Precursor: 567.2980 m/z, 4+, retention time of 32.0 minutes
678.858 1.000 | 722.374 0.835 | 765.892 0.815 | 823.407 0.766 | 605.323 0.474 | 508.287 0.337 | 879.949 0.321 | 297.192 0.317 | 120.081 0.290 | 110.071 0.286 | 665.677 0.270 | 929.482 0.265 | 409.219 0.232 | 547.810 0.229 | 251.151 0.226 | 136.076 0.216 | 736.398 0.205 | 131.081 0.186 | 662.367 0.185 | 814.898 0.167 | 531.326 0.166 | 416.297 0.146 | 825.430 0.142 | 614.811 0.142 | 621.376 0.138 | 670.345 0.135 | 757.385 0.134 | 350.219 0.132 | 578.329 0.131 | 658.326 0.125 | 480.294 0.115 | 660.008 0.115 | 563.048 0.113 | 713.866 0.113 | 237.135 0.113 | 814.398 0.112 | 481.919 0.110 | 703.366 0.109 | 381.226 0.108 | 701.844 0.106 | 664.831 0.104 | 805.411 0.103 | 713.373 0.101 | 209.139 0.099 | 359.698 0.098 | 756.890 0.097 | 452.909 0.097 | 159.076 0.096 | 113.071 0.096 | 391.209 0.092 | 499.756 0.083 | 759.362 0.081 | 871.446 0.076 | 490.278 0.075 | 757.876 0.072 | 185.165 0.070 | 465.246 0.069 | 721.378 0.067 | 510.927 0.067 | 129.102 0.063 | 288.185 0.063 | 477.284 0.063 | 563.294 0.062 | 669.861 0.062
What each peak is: y_3 +RLK at 416.297 | y_4 +D at 531.326 | y_5 +M at 662.367 | y_6 +Y at 825.430 | y_8^2 +RI at 547.810 | y_9^2 +D at 605.323 | y_10^2 +F at 678.858 | y_10^3 at 452.909 | y_11^2 +S at 722.374 | y_11^3 at 481.919 | y_12^2 +S at 765.892 | y_12^3 at 510.927 | y_13^2 +D at 823.407 | y_14^2 +L at 879.949 | y_15^2 +V at 929.482 | y_16^3 +H at 665.677 | y_17^3 +L at 703.366 | b_2 +GT at 159.076 | b_4 +LH at 409.219 | b_5 +V at 508.287 | b_6 +L at 621.376 | b_7 +D at 736.398 | b_12^2 at 664.831 | b_13^2 +I at 721.378 | y_1-H2O at 129.102 | y_10-H2O^2 at 669.861 | y_10-NH3^2 at 670.345 | y_11-H2O^2 at 713.373 | y_11-NH3^2 at 713.866 | y_12-H2O^2 at 756.890 | y_12-NH3^2 at 757.385 | y_13-H2O^2 at 814.398 | y_13-NH3^2 at 814.898 | b_4-H2O at 391.209 | b_5-H2O at 490.278 | b_7-H2O^2 at 359.698 | b_8-H2O at 805.411 | a_2 at 131.081 | a_4 at 381.226 | a_5 at 480.294 | precursor-NH3^4 at 563.048 | int(HV-CO) at 209.139 | int(HV) at 237.135 | int(LH) at 251.151 | int(LHV) at 350.219 | int(HVLD) at 465.246 | imm H at 110.071 | imm F at 120.081 | imm Y at 136.076 | precursor-NH3^4 iso1 at 563.294
Best candidate: GTLHVLDSSFDRIYMDRLK - 0.99
Elemental formula: C100H160N28O30S; Theoretical neutral mass: 2265.1576 Da; Explained intensity: 87%; Cleavages seen: 15 of 18; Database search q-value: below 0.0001; From protein: Phosphoglucomutase/phosphomannomutase alpha/beta/alpha domain I (Amuc_0155, B2ULV5); Location: 245-263; Species: Akkermansia muciniphila; Observed mass: 2265.163 Da

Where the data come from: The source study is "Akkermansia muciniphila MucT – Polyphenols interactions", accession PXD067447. The sample analysed here came from Akkermansia muciniphila ATCC BAA-835. Sample details: strain: MucT (ATCC BAA-835); material: cells; medium: basal medium; treatment: vehicle control; time: 12 h. For digestion, trypsin was used. For these measurements the instrument was Orbitrap Exploris 480 and fragmentation was done by HCD.